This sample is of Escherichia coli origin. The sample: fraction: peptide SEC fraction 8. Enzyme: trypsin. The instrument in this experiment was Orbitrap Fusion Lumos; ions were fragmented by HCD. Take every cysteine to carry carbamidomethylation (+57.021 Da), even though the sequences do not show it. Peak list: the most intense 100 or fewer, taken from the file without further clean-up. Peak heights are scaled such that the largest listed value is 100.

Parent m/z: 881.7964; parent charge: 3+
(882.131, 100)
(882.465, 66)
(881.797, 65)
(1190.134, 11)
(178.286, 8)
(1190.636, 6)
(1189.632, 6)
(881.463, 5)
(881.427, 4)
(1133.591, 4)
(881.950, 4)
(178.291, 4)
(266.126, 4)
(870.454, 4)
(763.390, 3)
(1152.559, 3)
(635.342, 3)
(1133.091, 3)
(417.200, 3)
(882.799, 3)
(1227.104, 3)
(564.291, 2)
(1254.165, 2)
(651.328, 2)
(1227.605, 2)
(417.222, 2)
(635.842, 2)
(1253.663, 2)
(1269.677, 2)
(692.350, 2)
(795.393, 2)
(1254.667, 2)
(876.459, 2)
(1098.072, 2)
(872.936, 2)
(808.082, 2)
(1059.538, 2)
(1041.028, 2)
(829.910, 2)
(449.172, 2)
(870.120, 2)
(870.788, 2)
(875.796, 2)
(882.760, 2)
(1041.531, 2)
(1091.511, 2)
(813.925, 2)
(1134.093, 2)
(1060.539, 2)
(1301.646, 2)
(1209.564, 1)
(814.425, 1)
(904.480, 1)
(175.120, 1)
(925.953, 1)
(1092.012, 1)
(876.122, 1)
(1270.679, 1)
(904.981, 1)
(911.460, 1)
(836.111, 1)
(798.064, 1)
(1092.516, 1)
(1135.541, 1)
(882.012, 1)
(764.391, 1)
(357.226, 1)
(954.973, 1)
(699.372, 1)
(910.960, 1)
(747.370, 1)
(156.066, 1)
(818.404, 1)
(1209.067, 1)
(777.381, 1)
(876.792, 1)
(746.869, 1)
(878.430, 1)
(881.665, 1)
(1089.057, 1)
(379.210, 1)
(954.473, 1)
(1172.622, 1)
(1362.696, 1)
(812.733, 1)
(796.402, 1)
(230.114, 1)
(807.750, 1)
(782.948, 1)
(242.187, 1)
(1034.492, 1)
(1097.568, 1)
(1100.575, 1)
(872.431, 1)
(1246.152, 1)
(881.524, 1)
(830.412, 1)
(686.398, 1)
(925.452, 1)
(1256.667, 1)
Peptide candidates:
* HQLALTGDEDRLELEWHQALLR (90%)
PTMs: none; Chemical formula: C116H183N35O36; Theoretical neutral mass: 2642.3565 Da; Bonds covered: 7 of 21; Organism: Escherichia coli; Observed mass: 2642.367 Da
Explained peaks:
  175.120 y1
  904.480 y14++
  1041.028 y17++
  1097.568 y18++
  1133.091 y19++
  1189.632 y20++
  1253.663 y21++
  836.111 y21+++
  266.126 b2
  379.210 b3
  875.796 p-H2O+++
  881.797 p+++
  882.131 p+++ M+1
  882.465 p+++ M+2
  882.799 p+++ M+3
  904.981 y14++ M+1
  1041.531 y17++ M+1
  1098.072 y18++ M+1
  1133.591 y19++ M+1
  1134.093 y19++ M+2
  1190.134 y20++ M+1
  1190.636 y20++ M+2
  1254.165 y21++ M+1
  1254.667 y21++ M+2